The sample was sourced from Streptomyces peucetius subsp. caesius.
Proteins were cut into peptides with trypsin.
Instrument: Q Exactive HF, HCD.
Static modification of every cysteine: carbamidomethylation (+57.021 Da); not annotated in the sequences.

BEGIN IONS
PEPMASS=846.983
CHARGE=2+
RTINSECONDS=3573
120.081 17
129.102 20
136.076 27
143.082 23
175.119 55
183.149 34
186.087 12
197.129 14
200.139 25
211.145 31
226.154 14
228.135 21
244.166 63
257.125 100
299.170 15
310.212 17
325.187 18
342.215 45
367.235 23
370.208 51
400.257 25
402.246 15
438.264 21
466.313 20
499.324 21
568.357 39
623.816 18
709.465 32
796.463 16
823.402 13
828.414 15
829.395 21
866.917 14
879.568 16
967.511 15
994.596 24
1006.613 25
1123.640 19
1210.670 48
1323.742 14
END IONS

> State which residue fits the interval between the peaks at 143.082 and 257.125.
Measured gap 114.043 versus residue mass 114.043: a match to asparagine (N).

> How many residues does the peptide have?
Number of residues: 17.

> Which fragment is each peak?
mz,ion
129.10,y1-H2O
143.08,b2
183.15,internal LP-CO
186.09,internal AN
197.13,internal VP
200.14,internal NL-CO
211.15,internal LP
226.15,y2-H2O
228.14,internal NL
244.17,y2
257.13,b3
299.17,internal ANL
310.21,internal PIV
342.22,a4
367.24,internal PIVG
370.21,b4
400.26,y4
499.32,y5
709.47,y7
879.57,y9
994.60,y10
1123.64,y11
1210.67,y12

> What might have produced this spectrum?
  AANLLSEN[Deamidated]GLPIVGVPK - very high

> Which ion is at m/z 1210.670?
m/z 1210.670 = y12; the last 12 residues (SENGLPIVGVPK), charge 1+.